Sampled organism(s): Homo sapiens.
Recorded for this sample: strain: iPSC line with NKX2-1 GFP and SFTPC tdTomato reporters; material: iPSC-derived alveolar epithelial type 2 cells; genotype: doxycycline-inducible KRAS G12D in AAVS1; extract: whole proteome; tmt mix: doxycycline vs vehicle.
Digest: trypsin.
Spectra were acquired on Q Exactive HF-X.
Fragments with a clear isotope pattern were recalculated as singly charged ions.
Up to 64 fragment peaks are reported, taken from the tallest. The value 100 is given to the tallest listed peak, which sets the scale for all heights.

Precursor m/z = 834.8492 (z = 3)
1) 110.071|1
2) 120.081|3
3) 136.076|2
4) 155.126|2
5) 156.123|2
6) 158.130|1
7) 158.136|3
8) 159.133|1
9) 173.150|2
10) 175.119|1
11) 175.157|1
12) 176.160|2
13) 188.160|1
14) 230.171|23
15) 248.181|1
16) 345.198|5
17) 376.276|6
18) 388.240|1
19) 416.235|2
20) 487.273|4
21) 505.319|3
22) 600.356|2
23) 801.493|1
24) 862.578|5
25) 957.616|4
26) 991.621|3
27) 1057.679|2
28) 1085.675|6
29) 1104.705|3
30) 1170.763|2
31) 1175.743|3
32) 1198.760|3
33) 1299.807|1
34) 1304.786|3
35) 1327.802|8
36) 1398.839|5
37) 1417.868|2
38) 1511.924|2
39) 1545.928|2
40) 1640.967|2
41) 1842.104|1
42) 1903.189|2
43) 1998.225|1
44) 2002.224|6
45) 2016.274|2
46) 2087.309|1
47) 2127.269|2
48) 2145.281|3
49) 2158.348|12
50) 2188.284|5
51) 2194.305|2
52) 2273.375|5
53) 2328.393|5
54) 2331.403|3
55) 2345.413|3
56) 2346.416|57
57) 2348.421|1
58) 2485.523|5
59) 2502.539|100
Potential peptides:
  (tmt)-DAALK(tmt)QLEALEK(tmt)EK(tmt): 0.99
Monoisotopic mass: 2501.5240 Da
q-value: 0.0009
Protein: Nuclear mitotic apparatus protein 1 (NUMA1, Q14980)
Measured neutral mass: 2501.526 Da
Residues the ladder does not order: none
Matched peaks: 230.171 = cleaved tag, 345.198 = b1, 376.276 = y1, 388.240 = a2, 416.235 = b2, 487.273 = b3, 505.319 = y2, 600.356 = b4, 862.578 = y3, 957.616 = b5, 991.621 = y4, 1057.679 = a6, 1085.675 = b6, 1104.705 = y5, 1170.763 = a7, 1175.743 = y6, 1198.760 = b7, 1299.807 = a8, 1304.786 = y7, 1327.802 = b8, 1398.839 = b9, 1417.868 = y8, 1511.924 = b10, 1545.928 = y9, 1640.967 = b11, 1903.189 = y10, 1998.225 = b12, 2016.274 = y11, 2087.309 = y12, 2127.269 = b13, 2158.348 = y13, 2502.539 = parent